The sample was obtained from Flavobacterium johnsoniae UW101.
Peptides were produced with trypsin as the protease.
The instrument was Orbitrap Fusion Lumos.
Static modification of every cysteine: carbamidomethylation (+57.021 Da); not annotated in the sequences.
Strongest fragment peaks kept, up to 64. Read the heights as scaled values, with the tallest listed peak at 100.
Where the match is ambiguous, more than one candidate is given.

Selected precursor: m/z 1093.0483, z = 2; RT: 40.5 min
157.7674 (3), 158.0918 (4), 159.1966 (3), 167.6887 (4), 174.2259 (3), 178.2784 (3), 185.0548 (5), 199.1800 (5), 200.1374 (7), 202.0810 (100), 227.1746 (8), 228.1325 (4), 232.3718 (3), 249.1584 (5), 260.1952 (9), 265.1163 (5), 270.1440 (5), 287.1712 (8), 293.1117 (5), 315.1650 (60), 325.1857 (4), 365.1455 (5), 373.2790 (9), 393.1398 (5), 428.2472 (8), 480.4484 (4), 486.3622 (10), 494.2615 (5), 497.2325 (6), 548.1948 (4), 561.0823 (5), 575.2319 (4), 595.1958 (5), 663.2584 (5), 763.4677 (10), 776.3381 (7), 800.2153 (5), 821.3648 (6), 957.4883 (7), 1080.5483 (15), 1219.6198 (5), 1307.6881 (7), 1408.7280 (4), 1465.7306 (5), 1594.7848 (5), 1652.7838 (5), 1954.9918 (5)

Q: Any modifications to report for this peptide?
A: No modifications to list.

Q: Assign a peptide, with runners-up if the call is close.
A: SNIIYEGTNISDDNYLLIK, probability 0.99

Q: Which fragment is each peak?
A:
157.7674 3 ?
158.0918 4 ?
159.1966 3 ?
167.6887 4 ?
174.2259 3 ?
178.2784 3 ?
185.0548 5 b2-NH3
199.1800 5 internal II-CO
200.1374 7 internal NI-CO
202.0810 100 b2
227.1746 8 internal II
228.1325 4 internal NI
232.3718 3 ?
249.1584 5 ?
260.1952 9 y2
265.1163 5 internal YE-CO
270.1440 5 ?
287.1712 8 a3
293.1117 5 internal YE
315.1650 60 b3
325.1857 4 ?
365.1455 5 ?
373.2790 9 y3
393.1398 5 internal DNY
428.2472 8 b4
480.4484 4 ?
486.3622 10 y4
494.2615 5 ?
497.2325 6 ?
548.1948 4 ?
561.0823 5 ?
575.2319 4 ?
595.1958 5 ?
663.2584 5 ?
763.4677 10 y6
776.3381 7 ?
800.2153 5 ?
821.3648 6 ?
957.4883 7 ?
1080.5483 15 y9
1219.6198 5 ?
1307.6881 7 y11
1408.7280 4 y12
1465.7306 5 ?
1594.7848 5 y14
1652.7838 5 ?
1954.9918 5 ?